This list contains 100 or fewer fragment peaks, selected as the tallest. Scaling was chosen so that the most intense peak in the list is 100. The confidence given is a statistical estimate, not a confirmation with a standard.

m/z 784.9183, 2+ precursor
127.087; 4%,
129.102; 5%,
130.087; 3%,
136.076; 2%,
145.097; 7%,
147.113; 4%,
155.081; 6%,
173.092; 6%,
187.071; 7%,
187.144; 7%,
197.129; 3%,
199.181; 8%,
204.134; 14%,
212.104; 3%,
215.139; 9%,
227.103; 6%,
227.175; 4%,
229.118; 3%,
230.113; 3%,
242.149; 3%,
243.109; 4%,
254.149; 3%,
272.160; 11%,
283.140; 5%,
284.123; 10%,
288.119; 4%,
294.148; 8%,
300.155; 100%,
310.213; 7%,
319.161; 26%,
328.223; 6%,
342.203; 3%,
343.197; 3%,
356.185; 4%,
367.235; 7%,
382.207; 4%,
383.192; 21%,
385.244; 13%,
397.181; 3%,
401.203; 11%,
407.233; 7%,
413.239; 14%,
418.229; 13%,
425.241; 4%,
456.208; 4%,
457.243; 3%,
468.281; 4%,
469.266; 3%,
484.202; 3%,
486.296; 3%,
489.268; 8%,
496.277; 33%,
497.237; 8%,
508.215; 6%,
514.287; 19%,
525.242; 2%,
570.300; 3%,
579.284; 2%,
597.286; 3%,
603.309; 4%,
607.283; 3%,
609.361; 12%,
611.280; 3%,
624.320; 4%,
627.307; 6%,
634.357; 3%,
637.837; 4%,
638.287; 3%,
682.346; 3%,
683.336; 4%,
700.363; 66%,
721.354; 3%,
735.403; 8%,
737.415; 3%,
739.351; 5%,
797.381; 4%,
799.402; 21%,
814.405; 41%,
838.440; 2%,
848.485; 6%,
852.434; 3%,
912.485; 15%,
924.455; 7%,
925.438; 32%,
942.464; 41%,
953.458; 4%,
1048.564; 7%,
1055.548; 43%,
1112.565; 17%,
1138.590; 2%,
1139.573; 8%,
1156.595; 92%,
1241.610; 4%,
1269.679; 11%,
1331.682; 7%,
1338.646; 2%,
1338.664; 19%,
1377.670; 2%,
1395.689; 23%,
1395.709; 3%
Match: ADLITIQNPNAVDGK - 99%
PTMs: none
Error: +0.9 ppm
Matched intensity: 71%
Bonds covered: 13 of 14
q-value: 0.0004
Observed mass: 1567.822 Da
Residues whose order the peaks leave open: A1-D2
Interpreted peaks: {"300.155": "b3", "1156.595": "y11", "700.363": "y7", "1055.548": "y10", "814.405": "y8", "942.464": "y9", "496.277": "b5-H2O", "925.438": "y9-NH3", "319.161": "y3", "514.287": "b5", "204.134": "y2", "413.239": "b4", "385.244": "a4", "418.229": "y4", "609.361": "b6-H2O", "272.160": "a3", "1269.679": "y12", "401.203": "y4-NH3", "215.139": "int IT", "489.268": "y5", "497.237": "int PNAVD", "199.181": "int LI-CO", "1139.573": "y11-NH3", "187.071": "b2", "310.213": "int LIT-H2O", "187.144": "int IT-CO", "924.455": "y9-H2O", "328.223": "int LIT", "283.140": "int PNA", "129.102": "y1-H2O", "227.175": "int LI", "147.113": "y1", "243.109": "int QN", "603.309": "y6", "683.336": "y7-NH3", "382.207": "int PNAV", "797.381": "y8-NH3", "397.181": "int NPNA", "197.129": "int IT-H2O", "212.104": "int NP", "682.346": "y7-H2O", "737.415": "b7-H2O", "457.243": "int TIQN", "130.087": "y1-NH3", "343.197": "int TIQ", "229.118": "int DL", "486.296": "a5", "242.149": "int IQ", "342.203": "int DLI", "1138.590": "y11-H2O"}

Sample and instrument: In terms of species, the sample is from Arabidopsis thaliana. Digestion was done with trypsin. Spectra from Q Exactive HF. Charge deconvolution was applied to those fragments whose charge was readable.